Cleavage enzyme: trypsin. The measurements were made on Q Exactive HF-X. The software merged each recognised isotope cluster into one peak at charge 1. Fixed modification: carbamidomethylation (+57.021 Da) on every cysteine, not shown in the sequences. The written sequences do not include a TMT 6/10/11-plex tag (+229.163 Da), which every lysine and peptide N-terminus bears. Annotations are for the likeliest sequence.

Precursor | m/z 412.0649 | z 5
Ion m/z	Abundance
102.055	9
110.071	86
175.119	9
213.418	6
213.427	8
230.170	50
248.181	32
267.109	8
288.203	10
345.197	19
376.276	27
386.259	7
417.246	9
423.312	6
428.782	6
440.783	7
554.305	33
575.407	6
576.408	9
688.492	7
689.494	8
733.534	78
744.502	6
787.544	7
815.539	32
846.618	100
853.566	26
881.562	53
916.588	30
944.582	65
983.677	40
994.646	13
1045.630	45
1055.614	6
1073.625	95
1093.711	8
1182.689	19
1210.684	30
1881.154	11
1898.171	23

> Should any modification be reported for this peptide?
None to report.

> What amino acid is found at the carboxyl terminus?
That is lysine (K).

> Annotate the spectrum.
y1+ +K at 376.276 | y2+ +K at 733.534 | y3+ +L at 846.618 | y4+ +H at 983.677 | b1+ +D at 345.197 | b3+ +LK at 815.539 | b4+ +E at 944.582 | b5+ +E at 1073.625 | b6+ +H at 1210.684 | b5-H2O+ at 1055.614 | a3+ at 787.544 | a4+ at 916.588 | a5+ at 1045.630 | a6+ at 1182.689 | int EH at 267.109 | imm E at 102.055 | imm H at 110.071 | intact tag at 230.170

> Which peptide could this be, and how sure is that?
DLKEEHLKK
Confidence in the match: 99%

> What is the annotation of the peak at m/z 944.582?
m/z 944.582: b4+, the first 4 residues (DLKE), charge 1+.

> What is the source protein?
3-oxoacyl-[acyl-carrier-protein] reductase (CBR4, Q8N4T8), residues 188 to 196.

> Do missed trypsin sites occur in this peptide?
Count: 2. Location: after K3 and K8.